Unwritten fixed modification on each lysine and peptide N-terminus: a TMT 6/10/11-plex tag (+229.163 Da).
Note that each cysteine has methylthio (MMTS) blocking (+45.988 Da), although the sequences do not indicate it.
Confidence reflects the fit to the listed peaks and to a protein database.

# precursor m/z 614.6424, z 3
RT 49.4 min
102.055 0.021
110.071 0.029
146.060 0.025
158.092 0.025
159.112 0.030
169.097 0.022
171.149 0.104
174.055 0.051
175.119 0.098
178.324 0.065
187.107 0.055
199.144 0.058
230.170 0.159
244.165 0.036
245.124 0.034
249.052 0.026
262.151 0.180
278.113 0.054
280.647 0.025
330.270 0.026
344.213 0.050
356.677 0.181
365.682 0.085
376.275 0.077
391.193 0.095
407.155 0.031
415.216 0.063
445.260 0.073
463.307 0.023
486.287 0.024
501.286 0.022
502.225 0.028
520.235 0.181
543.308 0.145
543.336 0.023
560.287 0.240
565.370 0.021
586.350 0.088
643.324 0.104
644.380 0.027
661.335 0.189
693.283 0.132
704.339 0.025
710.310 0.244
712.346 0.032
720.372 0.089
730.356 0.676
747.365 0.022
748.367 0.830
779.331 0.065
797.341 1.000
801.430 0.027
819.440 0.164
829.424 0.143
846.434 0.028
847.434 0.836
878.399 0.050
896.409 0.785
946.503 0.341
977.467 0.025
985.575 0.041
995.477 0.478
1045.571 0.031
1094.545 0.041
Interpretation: NTDTSVVVSW[+3.9949]EESR (0.90)
Precursor mass error: +2.6 ppm
Intensity explained: 86%
Bond coverage: 13 of 13
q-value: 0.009
Protein's organism: Mus musculus
Precursor neutral mass: 1840.905 Da
Residues the ladder does not order: none
Assigned peaks: 102.055 is immonium E, 158.092 is y1-NH3, 159.112 is internal SV-CO, 169.097 is internal SV-H2O, 171.149 is internal VV-CO, 175.119 is y1, 187.107 is internal SV, 199.144 is internal VV, 230.170 is intact tag, 245.124 is y2-NH3, 262.151 is y2, 278.113 is internal SW[+3.9949], 344.213 is b1, 391.193 is y3, 407.155 is internal SW[+3.9949]E, 445.260 is b2, 502.225 is y4-H2O, 520.235 is y4, 560.287 is b3, 643.324 is b4-H2O, 661.335 is b4, 693.283 is y5-NH3, 710.310 is y5, 720.372 is a5, 730.356 is b5-H2O, 748.367 is b5, 779.331 is y6-H2O, 797.341 is y6, 819.440 is a6, 829.424 is b6-H2O, 847.434 is b6, 878.399 is y7-H2O, 896.409 is y7, 946.503 is b7, 977.467 is y8-H2O, 995.477 is y8, 1045.571 is b8, 1094.545 is y9

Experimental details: Taxon: Mus musculus. Experimental condition: strain: C57BL/6J; material: quadriceps muscle; extract: TiO2 phosphopeptide enrichment (acetyl-lysine flow-through); sex: female; mixed groups: young, aged, aged + Corylin, pooled reference. The peptides come from proteins digested with trypsin. The peptides were measured on Orbitrap Fusion Lumos.